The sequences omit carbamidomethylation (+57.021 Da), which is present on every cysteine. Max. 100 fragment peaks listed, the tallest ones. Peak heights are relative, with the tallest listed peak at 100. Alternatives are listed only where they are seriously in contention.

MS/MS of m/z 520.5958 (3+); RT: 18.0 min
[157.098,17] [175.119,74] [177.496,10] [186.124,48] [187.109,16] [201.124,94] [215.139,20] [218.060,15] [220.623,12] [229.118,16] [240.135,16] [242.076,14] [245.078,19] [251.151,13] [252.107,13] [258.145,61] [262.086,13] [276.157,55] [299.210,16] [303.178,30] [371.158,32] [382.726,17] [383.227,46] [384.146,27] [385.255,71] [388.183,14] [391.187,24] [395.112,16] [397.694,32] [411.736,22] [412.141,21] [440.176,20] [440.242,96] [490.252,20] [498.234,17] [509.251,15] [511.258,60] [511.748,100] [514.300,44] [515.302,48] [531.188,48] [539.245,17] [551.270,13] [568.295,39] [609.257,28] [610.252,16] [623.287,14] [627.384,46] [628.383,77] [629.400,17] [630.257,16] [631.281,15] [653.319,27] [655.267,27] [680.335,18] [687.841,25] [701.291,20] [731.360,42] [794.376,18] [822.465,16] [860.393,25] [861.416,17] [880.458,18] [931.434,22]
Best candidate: GKLEDHNIYVDEK
Confidence in the match: almost certain
Modified residues: none
Mass error: +1.8 ppm
Observed mass: 1558.766 Da
Order taken from the database: G1-K2, E4-D5, E12-K13
Peak identities: 276.157 y2, 391.187 y3, 490.252 y4, 653.319 y5, 880.458 y7, 509.251 y8^2, 631.281 y10^2, 687.841 y11^2, 186.124 b2, 299.210 b3, 680.335 b6, 794.376 b7, 397.694 b7^2, 258.145 y2-H2O

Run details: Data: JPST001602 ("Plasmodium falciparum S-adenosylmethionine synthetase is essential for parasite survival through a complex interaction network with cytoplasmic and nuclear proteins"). Sample details: organism: Plasmodium falciparum; strain: NF54; extract: streptavidin pull-down of biotinylated proteins; method: nanoLC-MS/MS Orbitrap Exploris 480 DDA positive mode. The sample was digested using trypsin. Fragmentation was carried out by HCD.